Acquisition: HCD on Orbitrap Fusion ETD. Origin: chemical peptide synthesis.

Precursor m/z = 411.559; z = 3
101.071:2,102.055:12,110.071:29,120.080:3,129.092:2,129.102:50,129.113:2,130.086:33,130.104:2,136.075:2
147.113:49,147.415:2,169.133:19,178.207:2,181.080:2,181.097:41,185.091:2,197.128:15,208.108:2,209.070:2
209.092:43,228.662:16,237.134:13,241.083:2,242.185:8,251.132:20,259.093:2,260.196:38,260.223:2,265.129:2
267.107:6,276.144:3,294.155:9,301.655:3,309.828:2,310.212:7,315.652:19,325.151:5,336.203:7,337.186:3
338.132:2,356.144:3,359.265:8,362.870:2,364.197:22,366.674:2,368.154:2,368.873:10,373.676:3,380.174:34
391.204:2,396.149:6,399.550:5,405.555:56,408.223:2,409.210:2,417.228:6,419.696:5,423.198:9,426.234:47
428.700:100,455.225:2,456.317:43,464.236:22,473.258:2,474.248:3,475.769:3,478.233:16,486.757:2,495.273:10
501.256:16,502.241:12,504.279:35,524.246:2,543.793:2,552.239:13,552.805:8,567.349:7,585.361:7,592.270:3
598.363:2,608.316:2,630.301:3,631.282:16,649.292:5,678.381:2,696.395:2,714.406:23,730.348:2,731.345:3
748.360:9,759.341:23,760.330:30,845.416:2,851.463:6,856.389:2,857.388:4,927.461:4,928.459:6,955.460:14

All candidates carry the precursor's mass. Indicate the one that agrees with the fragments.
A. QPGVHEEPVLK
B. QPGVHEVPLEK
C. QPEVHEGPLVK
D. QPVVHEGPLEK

A, sequence QPGVHEEPVLK. Matching b and y ions: 12 for A, 9 for B, 7 for C and 4 for D.

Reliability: 99%
Annotated peaks:
101.071  a1
102.055  Imm-E
110.071  Imm-H
129.102  y1-H2O
130.086  y1-NH3
130.104  y1-H2O isotope
147.113  y1
169.133  PV-CO internal
197.128  PV internal
208.108  b2-H2O
209.092  b2-NH3
228.662  y4++
237.134  VH internal
241.083  EE-H2O internal
242.185  y2-H2O
251.132  b5-H2O++
259.093  EE internal
260.196  y2
265.129  b3-H2O
267.107  HE internal
294.155  GVH internal
310.212  PVL internal
315.652  b6-H2O++
338.132  EEP-H2O internal
356.144  EEP internal
359.265  y3
364.197  b4-H2O
368.873  y10+++
380.174  b7-H2O++
391.204  PGVH internal
396.149  HEE internal
405.555  prec-H2O+++
417.228  y7-H2O++
423.198  GVHE internal
426.234  y7++
428.700  b8-H2O++
456.317  y4
475.769  y8++
478.233  b9-H2O++
495.273  y9-H2O++
501.256  b5-H2O
502.241  b5-NH3
504.279  y9++
552.805  y10++
567.349  y5-H2O
585.361  y5
630.301  b6-H2O
631.282  b6-NH3
649.292  PGVHEE internal
696.395  y6-H2O
714.406  y6
759.341  b7-H2O
760.330  b7-NH3
851.463  y7
856.389  b8-H2O
955.460  b9-H2O